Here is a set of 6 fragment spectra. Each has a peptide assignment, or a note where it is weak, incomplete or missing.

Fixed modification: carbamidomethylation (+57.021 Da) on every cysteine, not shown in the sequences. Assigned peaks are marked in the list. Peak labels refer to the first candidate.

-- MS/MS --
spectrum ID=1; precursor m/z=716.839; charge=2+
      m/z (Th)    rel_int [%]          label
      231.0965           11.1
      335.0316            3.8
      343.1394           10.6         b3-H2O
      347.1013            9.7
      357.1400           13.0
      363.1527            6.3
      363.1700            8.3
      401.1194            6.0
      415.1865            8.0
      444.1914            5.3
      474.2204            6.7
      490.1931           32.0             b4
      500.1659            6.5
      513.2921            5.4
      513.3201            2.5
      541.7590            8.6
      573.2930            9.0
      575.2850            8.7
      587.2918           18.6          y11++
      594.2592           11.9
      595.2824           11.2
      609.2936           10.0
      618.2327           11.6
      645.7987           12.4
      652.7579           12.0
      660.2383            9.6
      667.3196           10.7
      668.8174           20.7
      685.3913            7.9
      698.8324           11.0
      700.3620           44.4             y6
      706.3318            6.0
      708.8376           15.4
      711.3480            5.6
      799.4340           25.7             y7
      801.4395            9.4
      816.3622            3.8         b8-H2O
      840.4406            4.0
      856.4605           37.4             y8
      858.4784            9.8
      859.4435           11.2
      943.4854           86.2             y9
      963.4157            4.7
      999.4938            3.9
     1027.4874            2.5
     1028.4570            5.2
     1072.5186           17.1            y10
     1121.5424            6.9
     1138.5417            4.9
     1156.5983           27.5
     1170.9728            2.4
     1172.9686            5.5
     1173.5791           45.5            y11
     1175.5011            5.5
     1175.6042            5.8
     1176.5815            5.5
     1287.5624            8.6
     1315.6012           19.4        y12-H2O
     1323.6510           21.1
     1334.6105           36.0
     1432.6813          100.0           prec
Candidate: VCTESGVTSDHLK
Assignment confidence: secure, 99%

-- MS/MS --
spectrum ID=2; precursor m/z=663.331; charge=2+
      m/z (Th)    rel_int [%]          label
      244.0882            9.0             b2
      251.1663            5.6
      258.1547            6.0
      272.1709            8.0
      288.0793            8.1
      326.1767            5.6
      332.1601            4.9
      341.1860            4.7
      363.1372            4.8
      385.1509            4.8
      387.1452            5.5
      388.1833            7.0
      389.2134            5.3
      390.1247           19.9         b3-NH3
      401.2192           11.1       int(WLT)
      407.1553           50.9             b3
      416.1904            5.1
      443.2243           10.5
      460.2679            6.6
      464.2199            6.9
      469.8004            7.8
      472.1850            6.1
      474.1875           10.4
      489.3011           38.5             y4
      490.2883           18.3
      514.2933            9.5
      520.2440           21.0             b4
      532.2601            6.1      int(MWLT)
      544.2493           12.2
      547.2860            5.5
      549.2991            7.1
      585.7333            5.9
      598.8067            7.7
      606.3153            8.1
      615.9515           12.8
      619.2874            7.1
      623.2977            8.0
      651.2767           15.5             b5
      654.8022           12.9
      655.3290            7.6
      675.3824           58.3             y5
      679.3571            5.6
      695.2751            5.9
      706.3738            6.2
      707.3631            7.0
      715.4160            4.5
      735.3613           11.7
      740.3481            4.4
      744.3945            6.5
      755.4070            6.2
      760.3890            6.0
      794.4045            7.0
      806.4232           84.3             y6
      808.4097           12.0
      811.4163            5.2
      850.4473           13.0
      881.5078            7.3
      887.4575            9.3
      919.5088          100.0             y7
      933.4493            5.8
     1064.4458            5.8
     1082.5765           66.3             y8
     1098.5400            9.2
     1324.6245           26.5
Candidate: DQYLMWLTQK
Assignment confidence: secure, 99%

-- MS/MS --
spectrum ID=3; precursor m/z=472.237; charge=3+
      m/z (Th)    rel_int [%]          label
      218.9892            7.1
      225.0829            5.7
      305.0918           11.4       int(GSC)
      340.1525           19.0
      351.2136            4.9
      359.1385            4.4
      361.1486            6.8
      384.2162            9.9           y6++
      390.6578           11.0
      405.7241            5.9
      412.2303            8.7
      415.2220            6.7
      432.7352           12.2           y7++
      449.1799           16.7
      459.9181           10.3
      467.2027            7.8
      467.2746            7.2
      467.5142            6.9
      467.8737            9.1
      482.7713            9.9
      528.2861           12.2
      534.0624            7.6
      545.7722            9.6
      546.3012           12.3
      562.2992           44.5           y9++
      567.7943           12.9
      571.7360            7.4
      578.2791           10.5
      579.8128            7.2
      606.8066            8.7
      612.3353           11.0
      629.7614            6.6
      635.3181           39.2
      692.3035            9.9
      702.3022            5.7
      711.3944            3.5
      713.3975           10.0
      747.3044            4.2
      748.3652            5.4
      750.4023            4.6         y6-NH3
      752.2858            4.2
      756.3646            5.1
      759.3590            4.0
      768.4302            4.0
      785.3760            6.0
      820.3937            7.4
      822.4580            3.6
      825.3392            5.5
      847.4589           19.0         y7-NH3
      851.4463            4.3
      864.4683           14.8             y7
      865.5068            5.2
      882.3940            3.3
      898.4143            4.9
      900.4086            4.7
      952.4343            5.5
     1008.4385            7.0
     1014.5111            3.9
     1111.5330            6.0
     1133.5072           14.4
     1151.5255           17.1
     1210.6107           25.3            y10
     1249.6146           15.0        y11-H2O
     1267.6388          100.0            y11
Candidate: FGSCVPHTTRPR
Assignment confidence: probable, 90%

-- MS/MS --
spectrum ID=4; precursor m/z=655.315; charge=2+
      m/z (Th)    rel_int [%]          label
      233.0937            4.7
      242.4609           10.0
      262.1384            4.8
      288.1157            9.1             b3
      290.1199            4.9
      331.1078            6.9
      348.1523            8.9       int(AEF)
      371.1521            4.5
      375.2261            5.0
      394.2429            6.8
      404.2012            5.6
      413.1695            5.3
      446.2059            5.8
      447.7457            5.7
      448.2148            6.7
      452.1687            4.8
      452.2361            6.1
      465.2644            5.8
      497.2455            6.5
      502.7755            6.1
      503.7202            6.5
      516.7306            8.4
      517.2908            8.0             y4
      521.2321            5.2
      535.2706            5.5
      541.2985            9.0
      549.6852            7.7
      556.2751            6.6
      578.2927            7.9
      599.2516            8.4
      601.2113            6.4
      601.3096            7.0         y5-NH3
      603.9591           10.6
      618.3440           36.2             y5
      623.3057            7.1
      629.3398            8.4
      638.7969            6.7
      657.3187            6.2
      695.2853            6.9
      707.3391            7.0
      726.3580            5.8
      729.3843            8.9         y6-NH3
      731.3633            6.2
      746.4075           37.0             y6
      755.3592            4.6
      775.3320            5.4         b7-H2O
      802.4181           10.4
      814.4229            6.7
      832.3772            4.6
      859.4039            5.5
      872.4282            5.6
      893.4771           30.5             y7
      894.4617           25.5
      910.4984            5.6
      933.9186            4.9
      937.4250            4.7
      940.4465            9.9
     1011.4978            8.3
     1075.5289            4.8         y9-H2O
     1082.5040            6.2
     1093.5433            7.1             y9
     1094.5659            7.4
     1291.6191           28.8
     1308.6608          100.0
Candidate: ESAEFQTQLEK
Assignment confidence: secure, 99%

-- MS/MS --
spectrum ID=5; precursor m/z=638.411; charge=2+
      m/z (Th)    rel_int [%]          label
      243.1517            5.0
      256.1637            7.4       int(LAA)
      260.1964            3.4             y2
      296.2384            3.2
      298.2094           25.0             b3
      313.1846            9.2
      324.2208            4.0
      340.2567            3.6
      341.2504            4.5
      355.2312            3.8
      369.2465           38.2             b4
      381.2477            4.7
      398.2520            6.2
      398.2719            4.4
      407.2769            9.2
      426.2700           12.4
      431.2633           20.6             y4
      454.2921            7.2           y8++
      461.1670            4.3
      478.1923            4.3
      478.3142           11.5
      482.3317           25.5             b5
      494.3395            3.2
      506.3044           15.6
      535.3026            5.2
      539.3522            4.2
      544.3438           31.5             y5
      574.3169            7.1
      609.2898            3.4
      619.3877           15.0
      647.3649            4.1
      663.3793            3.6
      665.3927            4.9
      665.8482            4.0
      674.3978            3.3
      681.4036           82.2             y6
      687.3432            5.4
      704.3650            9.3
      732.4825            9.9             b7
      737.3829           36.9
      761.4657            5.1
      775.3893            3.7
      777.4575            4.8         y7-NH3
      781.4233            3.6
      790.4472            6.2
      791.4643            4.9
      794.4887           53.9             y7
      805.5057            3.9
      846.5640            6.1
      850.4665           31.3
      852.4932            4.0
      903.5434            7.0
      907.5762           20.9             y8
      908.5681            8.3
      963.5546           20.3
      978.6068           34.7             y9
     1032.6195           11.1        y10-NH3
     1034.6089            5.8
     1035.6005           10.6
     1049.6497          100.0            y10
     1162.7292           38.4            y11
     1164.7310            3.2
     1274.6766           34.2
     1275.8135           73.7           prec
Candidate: ILAAILHLGNLK
Assignment confidence: secure, 99%

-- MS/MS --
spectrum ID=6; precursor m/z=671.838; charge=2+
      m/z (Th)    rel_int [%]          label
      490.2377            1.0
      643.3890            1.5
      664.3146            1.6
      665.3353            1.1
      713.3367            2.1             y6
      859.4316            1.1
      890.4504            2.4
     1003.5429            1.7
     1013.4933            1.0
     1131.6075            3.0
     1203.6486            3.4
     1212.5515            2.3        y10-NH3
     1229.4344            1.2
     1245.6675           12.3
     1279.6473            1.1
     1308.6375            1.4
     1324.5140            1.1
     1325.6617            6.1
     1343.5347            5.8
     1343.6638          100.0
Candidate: LCLSRPCPPSR
Assignment confidence: uncertain, 60%

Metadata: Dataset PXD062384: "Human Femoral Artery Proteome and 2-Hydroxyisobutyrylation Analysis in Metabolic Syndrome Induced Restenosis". Material from Homo sapiens was analysed. Proteins were cut into peptides with trypsin. For these measurements the instrument was timsTOF Pro. The peak lists were processed by MaxQuant, which moves fragments of known charge to their 1+ m/z.